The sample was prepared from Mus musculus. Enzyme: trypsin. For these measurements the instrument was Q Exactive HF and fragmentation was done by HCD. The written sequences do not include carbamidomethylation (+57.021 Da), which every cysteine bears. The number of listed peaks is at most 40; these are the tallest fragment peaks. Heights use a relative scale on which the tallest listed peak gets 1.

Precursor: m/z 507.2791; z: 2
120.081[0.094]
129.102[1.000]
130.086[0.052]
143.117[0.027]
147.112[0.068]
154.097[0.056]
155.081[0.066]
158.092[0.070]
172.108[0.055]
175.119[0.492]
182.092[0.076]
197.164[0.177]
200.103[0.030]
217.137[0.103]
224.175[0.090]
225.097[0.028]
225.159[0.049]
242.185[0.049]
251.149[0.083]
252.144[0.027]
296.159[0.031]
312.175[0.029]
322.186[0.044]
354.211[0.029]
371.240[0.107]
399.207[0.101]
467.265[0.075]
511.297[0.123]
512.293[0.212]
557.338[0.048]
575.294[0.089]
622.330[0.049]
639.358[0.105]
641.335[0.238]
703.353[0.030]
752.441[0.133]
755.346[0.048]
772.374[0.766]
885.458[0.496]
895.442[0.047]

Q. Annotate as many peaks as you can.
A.
mz,ion
158.09,y(1)-NH3
175.12,y(1)
224.18,b(2)-H2O
225.10,SH internal
225.16,b(2)-NH3
242.19,b(2)
312.18,y(2)
399.21,y(3)
512.29,y(4)
641.34,y(5)
755.35,y(6)-NH3
772.37,y(6)
885.46,y(7)

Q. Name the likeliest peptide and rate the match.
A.
#1 KLMELSHR 99%

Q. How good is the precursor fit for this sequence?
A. Error -5.1 ppm vs. calculated m/z 507.2817.

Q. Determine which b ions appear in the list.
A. b2.

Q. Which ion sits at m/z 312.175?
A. The ion at m/z 312.175 is y(2), corresponding to the last 2 residues (HR), charge 1+.